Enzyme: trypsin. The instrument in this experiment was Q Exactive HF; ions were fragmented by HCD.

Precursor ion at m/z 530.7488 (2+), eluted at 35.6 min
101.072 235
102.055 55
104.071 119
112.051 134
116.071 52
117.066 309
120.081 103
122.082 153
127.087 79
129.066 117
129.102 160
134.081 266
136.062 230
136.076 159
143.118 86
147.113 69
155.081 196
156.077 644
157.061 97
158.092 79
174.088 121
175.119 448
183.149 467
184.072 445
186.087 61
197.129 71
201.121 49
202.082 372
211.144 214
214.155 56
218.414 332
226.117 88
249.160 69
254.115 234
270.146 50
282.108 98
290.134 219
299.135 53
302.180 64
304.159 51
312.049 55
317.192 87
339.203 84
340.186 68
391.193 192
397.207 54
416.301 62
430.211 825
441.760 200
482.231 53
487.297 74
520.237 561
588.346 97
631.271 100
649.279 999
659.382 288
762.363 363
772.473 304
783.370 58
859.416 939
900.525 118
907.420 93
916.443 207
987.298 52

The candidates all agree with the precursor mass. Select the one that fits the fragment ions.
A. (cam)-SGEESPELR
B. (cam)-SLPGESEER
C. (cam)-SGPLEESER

C

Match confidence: probable, 90%
Peak annotations:
102.06 → imm. E
117.07 → a(1)
127.09 → internal GP-CO
155.08 → internal GP
158.09 → y(1)-NH3
174.09 → a(2)
175.12 → y(1)
183.15 → internal PL-CO
184.07 → b(2)-H2O
202.08 → b(2)
211.14 → internal PL
299.14 → b(3)
304.16 → y(2)
340.19 → internal PLE
391.19 → y(3)
397.21 → internal GPLE
430.21 → y(7)++
520.24 → y(4)
631.27 → y(5)-H2O
649.28 → y(5)
762.36 → y(6)
859.42 → y(7)
916.44 → y(8)